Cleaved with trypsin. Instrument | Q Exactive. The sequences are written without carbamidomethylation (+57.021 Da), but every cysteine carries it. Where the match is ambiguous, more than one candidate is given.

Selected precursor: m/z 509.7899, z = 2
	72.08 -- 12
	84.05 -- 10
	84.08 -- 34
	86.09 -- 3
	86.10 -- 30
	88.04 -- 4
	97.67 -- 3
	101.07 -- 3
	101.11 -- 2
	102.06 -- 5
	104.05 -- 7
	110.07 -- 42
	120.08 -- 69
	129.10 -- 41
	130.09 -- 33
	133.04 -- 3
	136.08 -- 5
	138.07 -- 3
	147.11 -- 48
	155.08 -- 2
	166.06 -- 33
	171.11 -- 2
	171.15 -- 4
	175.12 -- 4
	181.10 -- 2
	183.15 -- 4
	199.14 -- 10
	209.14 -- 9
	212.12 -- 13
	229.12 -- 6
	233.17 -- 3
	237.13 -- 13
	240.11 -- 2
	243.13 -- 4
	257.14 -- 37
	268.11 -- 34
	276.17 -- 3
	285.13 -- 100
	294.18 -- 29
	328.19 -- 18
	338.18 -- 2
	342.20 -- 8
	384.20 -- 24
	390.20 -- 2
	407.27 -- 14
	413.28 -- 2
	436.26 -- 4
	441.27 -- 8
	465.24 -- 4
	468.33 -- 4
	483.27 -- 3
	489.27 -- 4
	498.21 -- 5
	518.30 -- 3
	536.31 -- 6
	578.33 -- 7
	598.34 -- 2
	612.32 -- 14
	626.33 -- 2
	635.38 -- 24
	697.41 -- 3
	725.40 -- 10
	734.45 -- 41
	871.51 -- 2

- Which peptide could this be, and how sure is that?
  * FHVVELFK: 0.99

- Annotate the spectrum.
  * 72.08 = immonium V
* 84.05 = immonium E-H2O
* 84.08 = immonium K-NH3
* 86.10 = immonium L/I
* 101.11 = immonium K
* 102.06 = immonium E
* 110.07 = immonium H
* 120.08 = immonium F
* 129.10 = y(1)-H2O
* 130.09 = y(1)-NH3
* 147.11 = y(1)
* 171.15 = internal VV-CO
* 199.14 = internal VV
* 209.14 = internal HV-CO
* 229.12 = internal VE
* 237.13 = internal HV
* 243.13 = internal EL
* 257.14 = a(2)
* 276.17 = y(2)-H2O
* 285.13 = b(2)
* 294.18 = y(2)
* 328.19 = internal VVE
* 342.20 = internal VEL
* 384.20 = b(3)
* 390.20 = internal ELF
* 407.27 = y(3)
* 436.26 = y(7)^2+
* 441.27 = internal VVEL
* 465.24 = internal HVVE
* 483.27 = b(4)
* 489.27 = internal VELF
* 518.30 = y(4)-H2O
* 536.31 = y(4)
* 612.32 = b(5)
* 635.38 = y(5)
* 697.41 = a(6)
* 725.40 = b(6)
* 734.45 = y(6)
* 871.51 = y(7)

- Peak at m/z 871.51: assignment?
  m/z 871.51 is labelled y(7), which refers to the last 7 residues (HVVELFK), charge 1+.

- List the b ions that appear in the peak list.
  b2, b3, b4, b5 and b6.